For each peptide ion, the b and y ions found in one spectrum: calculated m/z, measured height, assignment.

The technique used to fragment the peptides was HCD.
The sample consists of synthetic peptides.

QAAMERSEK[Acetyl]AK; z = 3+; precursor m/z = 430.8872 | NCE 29
147.113 24 y1
218.150 7 y2
380.719 22 y6^2
388.255 9 y3
445.241 79 y7^2
510.761 85 y8^2
546.279 100 y9^2
572.774 14 b10^2
581.798 25 y10^2
604.330 10 y5
903.399 3 b8

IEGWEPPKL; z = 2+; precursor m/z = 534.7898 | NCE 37
132.102 2 y1
243.134 13 b2
260.197 6 y2
300.155 5 b3
357.250 16 y3
454.302 100 y4
583.345 3 y5
826.446 10 y7
937.478 1 b8
955.488 6 y8

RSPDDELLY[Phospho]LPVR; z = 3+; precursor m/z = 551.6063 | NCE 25
175.119 4 y1
371.240 27 y3
407.190 5 b7^2
420.723 49 y6^2
456.220 5 b4
463.733 3 b8^2
477.265 11 y7^2
484.324 20 y4
571.247 19 b5
585.247 6 b9^2
700.290 88 b6
727.354 100 y5
813.374 74 b7
840.438 68 y6
926.458 11 b8
953.522 10 y7

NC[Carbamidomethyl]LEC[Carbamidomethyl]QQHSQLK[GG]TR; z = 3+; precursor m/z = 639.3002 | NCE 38
175.119 14 y1
275.081 38 b2
276.167 18 y2
388.165 11 b3
492.273 15 y7^2
518.305 25 y3
556.302 3 y8^2
620.331 4 y9^2
631.389 22 y4
700.347 25 y10^2
759.447 30 y5
764.868 29 y11^2
821.410 21 y12^2
846.479 100 y6
983.538 72 y7
1111.597 23 y8
1239.655 7 y9

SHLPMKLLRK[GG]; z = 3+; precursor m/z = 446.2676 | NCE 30
225.098 100 b2
261.156 7 y1
322.216 2 y4^2
338.182 67 b3
347.689 2 b6^2
386.264 7 y5^2
404.231 6 b7^2
417.257 16 y2
435.235 6 b4
451.784 4 y6^2
500.310 42 y7^2
530.341 30 y3
556.852 28 y8^2
566.276 12 b5
643.425 39 y4
694.370 3 b6
771.520 17 y5
902.560 8 y6

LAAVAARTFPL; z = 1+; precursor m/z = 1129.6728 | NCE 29
185.128 4 b2
229.155 12 y2
256.166 7 b3
355.234 9 b4
376.223 4 y3
426.271 11 b5
497.308 6 b6
633.372 6 y5
653.409 36 b7
754.457 13 b8
901.525 25 b9
998.578 6 b10
1016.589 100 y10

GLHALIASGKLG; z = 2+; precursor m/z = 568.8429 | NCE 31
171.113 5 b2
189.123 27 y2
308.172 100 b3
317.218 13 y3
374.240 17 y4
379.209 82 b4
461.272 25 y5
474.785 29 b10^2
483.790 87 y10^2
492.293 79 b5
531.327 56 b11^2
532.309 41 y6
605.377 62 b6
645.393 32 y7
676.414 44 b7
758.477 41 y8
763.446 23 b8
820.468 28 b9
829.514 49 y9
948.562 18 b10
966.573 5 y10

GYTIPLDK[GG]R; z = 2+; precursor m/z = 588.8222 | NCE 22
221.092 3 b2
322.140 29 b3
371.714 14 y5^2
428.256 5 y6^2
435.224 11 b4
478.780 4 y7^2
532.284 2 y3
560.311 1 y8^2
645.361 2 b6
742.421 100 y5
760.388 1 b7
855.505 4 y6
956.552 3 y7

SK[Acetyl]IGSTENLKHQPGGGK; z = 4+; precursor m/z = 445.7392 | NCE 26
147.113 7 y1
208.119 13 y5^2
258.145 75 b2
318.177 9 y4
345.861 2 y10^3
371.229 15 b3
404.725 11 y8^2
415.230 39 y5
422.558 3 y12^3
428.250 3 b4
451.569 8 y13^3
455.909 3 b12^3
461.267 8 y9^2
470.576 29 y14^3
508.271 22 y15^3
518.288 23 y10^2
526.274 3 b15^3
543.289 3 y6
564.972 2 y16^3
582.810 14 y11^2
633.333 18 y12^2
676.849 25 y13^2
680.347 9 y7
683.360 2 b12^2
705.360 100 y14^2

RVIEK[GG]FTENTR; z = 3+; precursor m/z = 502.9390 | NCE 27
175.119 3 y1
256.177 4 b2
276.167 4 y2
310.654 4 y5^2
369.261 18 b3
370.724 13 b5^2
384.188 5 y6^2
390.210 21 y3
444.259 8 b6^2
494.782 6 b7^2
498.303 28 b4
505.257 7 y7^2
519.252 44 y4
559.304 2 b8^2
569.778 1 y8^2
620.300 100 y5
740.441 13 b5
767.368 46 y6
887.510 5 b6
1009.506 2 y7

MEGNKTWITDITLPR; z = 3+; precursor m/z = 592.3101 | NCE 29
175.119 7 y1
261.090 33 b2
272.172 26 y2
300.197 5 y5^2
318.112 2 b3
385.256 21 y3
408.235 7 y7^2
424.192 5 b7^2
480.734 5 b8^2
486.303 98 y4
531.258 7 b9^2
560.250 5 b5
588.771 16 b10^2
599.388 58 y5
661.297 9 b6
672.388 12 y11^2
714.414 63 y6
729.409 5 y12^2
757.920 37 y13^2
815.462 100 y7
822.441 26 y14^2
847.377 33 b7
928.546 19 y8
960.461 12 b8
1114.625 14 y9
1176.535 9 b10
1215.673 12 y10

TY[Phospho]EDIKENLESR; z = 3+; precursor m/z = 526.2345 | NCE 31
175.119 38 y1
262.151 45 y2
345.085 69 b2
391.194 45 y3
438.233 51 y7^2
480.192 10 b7^2
494.775 77 y8^2
504.278 47 y4
552.288 27 y9^2
589.154 92 b4
616.810 92 y10^2
618.321 64 y5
702.238 9 b5
738.324 100 y11^2
747.363 99 y6
875.458 33 y7

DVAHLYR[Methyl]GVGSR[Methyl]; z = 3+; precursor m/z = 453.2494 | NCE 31
189.135 4 y1
215.103 16 b2
330.201 2 y6^2
333.188 2 y3
411.733 21 y7^2
423.199 4 b4
432.257 1 y4
435.235 1 b7^2
468.275 64 y8^2
489.278 5 y5
536.283 2 b5
536.804 54 y9^2
572.323 100 y10^2
621.857 2 y11^2

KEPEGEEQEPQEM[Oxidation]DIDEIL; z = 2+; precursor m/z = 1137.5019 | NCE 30
132.102 3 y1
245.186 12 y2
258.145 11 b2
355.198 1 b3
374.229 1 y3
484.240 15 b4
541.262 4 b5
641.283 2 b11^2
670.304 24 b6
705.805 8 b12^2
779.322 8 b13^2
836.836 26 b14^2
893.378 9 b15^2
927.405 25 b8
950.891 19 b16^2
1015.413 18 b17^2
1056.448 100 b9
1071.955 5 b18^2
1153.501 5 b10
1218.556 13 y10
1281.559 11 b11
1410.602 5 b12